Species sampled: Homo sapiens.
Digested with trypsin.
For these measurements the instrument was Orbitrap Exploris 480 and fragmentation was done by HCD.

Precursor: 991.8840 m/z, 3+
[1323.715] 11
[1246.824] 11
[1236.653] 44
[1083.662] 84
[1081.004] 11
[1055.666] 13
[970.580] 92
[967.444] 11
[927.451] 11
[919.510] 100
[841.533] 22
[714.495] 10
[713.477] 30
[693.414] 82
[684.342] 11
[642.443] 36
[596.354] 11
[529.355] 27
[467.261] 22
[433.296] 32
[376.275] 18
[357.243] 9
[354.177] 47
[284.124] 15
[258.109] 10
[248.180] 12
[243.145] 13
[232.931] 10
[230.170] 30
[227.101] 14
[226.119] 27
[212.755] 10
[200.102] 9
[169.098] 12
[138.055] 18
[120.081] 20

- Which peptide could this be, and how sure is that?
  1. [+229.1629]-SVLLAQELPQQLTSPGYPEPYGK[+229.1629], 0.99

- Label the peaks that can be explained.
  376.275: y1
433.296: y2
596.354: y3
693.414: y4
919.510: y6
1236.653: y9
529.355: b3
642.443: b4
713.477: b5
841.533: b6
970.580: b7
1083.662: b8
1055.666: a8
200.102: int. AQ
226.119: int. PQ
227.101: int. PE
258.109: int. QE
354.177: int. PQQ
467.261: int. LPQQ
230.170: cleaved tag

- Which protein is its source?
  Complement C1r subcomponent-like protein (C1RL, Q9NZP8), residues 41 to 63.

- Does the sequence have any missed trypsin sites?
  Zero.

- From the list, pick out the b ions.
  b3, b4, b5, b6, b7 and b8.